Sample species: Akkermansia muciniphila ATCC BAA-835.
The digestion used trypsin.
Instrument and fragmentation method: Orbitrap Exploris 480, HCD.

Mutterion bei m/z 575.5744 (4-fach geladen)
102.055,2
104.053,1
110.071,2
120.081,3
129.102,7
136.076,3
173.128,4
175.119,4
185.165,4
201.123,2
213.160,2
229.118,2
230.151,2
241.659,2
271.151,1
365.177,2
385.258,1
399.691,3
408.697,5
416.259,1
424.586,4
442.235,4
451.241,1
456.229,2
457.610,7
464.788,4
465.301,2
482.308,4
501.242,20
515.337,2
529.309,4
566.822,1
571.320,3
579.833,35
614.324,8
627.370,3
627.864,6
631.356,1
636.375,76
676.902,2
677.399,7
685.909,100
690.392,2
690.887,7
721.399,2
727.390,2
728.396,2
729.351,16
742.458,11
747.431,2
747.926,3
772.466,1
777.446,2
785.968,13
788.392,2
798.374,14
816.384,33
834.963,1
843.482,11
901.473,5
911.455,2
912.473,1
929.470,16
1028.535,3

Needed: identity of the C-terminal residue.
Arginine, symbol R.

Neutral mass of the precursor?
In daltons, 2298.268, from (m/z − 1.00728) × 4.

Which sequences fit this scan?
NRTEIDSIVLTEREKVQLR, firm, 99%

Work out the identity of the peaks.
- imm(E), 102.055
- internal SI-28, 173.128
- y1, 175.119
- internal IV-28, 185.165
- internal SI, 201.123
- internal IV, 213.160
- internal ID, 229.118
- b2, 271.151
- b6^2+, 365.177
- b7-18^2+, 399.691
- b7^2+, 408.697
- y3, 416.259
- y10^3+, 424.586
- b8-18^2+, 456.229
- y11^3+, 457.610
- y7^2+, 464.788
- b4, 501.242
- y8^2+, 529.309
- b10^2+, 571.320
- y9^2+, 579.833
- b5, 614.324
- y10-18^2+, 627.370
- y10-17^2+, 627.864
- y10^2+, 636.375
- y11-18^2+, 676.902
- y11-17^2+, 677.399
- y11^2+, 685.909
- b6, 729.351
- y12^2+, 742.458
- y6, 772.466
- y13-17^2+, 777.446
- y13^2+, 785.968
- a7, 788.392
- b7-18, 798.374
- b7, 816.384
- y14-17^2+, 834.963
- y14^2+, 843.482
- a8, 901.473
- b8-18, 911.455
- b8, 929.470
- b9, 1028.535